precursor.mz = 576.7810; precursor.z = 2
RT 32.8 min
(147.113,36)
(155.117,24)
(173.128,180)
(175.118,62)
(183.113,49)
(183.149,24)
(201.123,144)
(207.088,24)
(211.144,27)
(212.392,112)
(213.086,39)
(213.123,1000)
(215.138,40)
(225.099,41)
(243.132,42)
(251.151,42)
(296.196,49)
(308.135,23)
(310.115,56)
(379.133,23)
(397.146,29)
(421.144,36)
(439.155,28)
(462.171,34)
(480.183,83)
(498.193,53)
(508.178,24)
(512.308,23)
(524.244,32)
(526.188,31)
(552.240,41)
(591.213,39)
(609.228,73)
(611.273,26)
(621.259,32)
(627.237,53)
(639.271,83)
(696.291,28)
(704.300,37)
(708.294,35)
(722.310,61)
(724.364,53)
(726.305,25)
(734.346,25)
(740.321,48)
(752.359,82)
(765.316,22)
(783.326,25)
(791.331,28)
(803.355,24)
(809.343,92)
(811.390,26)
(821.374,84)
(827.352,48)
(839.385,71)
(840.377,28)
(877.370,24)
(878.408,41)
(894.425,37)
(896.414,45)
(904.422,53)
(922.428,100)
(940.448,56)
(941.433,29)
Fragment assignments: 213.12 [y2+]; 201.12 [b2+]; 752.36 [b7+]; 839.39 [b8+]; 940.45 [b9+]; 183.11 [b2-H2O+]; 296.20 [b3-H2O+]; 734.35 [b7-H2O+]; 821.37 [b8-H2O+]; 922.43 [b9-H2O+]; 173.13 [a2+]; 724.36 [a7+]; 811.39 [a8+]; 207.09 [internal HS-H2O]; 215.14 [internal LE-CO]; 225.10 [internal HS]; 243.13 [internal LE]; 310.12 [internal GDH]; 397.15 [internal GDHS]; 439.16 [internal EGDH]
Best match: LSLEGDHSTPP [about even]

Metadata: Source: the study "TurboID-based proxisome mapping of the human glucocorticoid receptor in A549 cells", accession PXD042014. Organism: Homo sapiens. Sample conditions: strain: A549; material: cells; extract: streptavidin pull-down of biotinylated proteins. Proteolytic enzyme: trypsin. How were the spectra acquired? On Q Exactive HF, using HCD.